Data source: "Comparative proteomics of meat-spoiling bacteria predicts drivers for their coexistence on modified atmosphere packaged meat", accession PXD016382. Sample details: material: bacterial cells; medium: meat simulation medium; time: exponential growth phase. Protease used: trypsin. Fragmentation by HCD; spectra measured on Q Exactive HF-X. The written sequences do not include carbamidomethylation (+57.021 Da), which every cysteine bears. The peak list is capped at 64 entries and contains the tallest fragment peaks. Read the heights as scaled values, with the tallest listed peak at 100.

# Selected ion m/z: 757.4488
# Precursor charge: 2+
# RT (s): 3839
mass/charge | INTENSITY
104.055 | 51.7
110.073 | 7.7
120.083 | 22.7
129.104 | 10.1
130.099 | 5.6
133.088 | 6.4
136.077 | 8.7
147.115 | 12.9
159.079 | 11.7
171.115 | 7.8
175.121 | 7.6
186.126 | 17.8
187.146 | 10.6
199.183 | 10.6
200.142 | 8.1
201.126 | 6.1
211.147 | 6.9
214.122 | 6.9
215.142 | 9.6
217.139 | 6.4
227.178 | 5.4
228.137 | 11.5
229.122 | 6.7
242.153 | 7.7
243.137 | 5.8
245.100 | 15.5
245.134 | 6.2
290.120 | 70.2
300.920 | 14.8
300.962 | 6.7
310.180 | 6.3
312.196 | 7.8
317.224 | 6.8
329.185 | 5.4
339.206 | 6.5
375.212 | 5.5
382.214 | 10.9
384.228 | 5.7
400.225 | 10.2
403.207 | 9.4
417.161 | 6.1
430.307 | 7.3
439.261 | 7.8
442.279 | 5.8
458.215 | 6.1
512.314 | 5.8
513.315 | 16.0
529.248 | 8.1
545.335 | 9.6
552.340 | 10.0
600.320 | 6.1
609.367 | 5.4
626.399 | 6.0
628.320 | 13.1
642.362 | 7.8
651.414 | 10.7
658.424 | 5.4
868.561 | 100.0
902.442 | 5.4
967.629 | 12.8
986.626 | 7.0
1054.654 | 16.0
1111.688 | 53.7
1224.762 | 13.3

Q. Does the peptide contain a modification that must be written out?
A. No, none.

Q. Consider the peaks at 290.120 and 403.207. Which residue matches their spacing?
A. The two peaks differ by 113.087; this matches leucine or isoleucine (L/I), residue mass 113.084.

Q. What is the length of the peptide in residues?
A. Residues: 15.

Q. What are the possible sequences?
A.
- TGMLGSVPIIDLVAK - 0.99

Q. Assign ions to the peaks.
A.
y8: 868.561
b3: 290.120
y11: 1111.688
Imm-M: 104.055
y10: 1054.654
y12: 1224.762
b7-H2O: 628.320
y1: 147.115
y9: 967.629
b2: 159.079
int. PIIDLV: 651.414
int. II-CO: 199.183
y1-H2O: 129.104
y5: 545.335
b4: 403.207
b6-H2O: 529.248
y2-H2O: 200.142
int. LG: 171.115
int. PIID: 439.261
y4: 430.307
int. PI: 211.147
y3: 317.224
int. ID: 229.122
int. ML-CO: 217.139
int. ML: 245.134
y2-NH3: 201.126
a4: 375.212
int. II: 227.178
y6: 658.424

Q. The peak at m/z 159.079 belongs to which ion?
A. m/z 159.079: b2, the first 2 residues (TG), charge 1+.

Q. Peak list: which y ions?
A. y1, y3, y4, y5, y6, y8, y9, y10, y11 and y12.

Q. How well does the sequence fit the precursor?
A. Taking 757.4366 as the calculated m/z, the error equals +16.2 ppm.

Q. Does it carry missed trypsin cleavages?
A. None.